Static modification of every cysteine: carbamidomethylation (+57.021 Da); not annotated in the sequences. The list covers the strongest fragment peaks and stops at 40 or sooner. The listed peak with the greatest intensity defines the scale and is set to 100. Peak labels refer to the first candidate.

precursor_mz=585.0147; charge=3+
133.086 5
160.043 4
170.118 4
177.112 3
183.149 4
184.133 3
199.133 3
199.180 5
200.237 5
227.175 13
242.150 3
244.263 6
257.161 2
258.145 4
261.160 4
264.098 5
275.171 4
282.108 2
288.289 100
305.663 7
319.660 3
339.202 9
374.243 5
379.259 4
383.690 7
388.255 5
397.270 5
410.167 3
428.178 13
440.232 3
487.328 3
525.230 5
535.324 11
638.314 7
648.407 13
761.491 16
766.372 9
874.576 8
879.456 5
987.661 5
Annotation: y2 (275.171); y3 (388.255); y4 (535.324); y5 (648.407); y6 (761.491); y7 (874.576); y8 (987.661); b3 (428.178); b4 (525.230); b5 (638.314); b6 (766.372); b7 (879.456); y2-18 (257.161); y2-17 (258.145); b2-17 (282.108); b3-18 (410.167); int(PIQ) (339.202); int(LIF) (374.243); int(LLIF) (487.328)
Plausible peptides:
* (+42.01)-QQEPIQILLIFLQK 99%
Mods: acetylation on the N-terminus; Precursor mass error: +2.1 ppm; Explained intensity: 41%; Bonds covered: 10 of 13; Protein: SCY1-like protein 2 (SCYL2, Q6P3W7); Protein positions: 419-432; Protein's organism: Homo sapiens

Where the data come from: The sample was obtained from Homo sapiens. Sample details: strain: A549; material: cells; treatment: TNF-alpha; extract: FLAG-TNF receptor complex pull-down, in-gel digestion; method: SILAC labelling; fraction: 3. The peptides come from proteins digested with trypsin. Precursors were fragmented using HCD.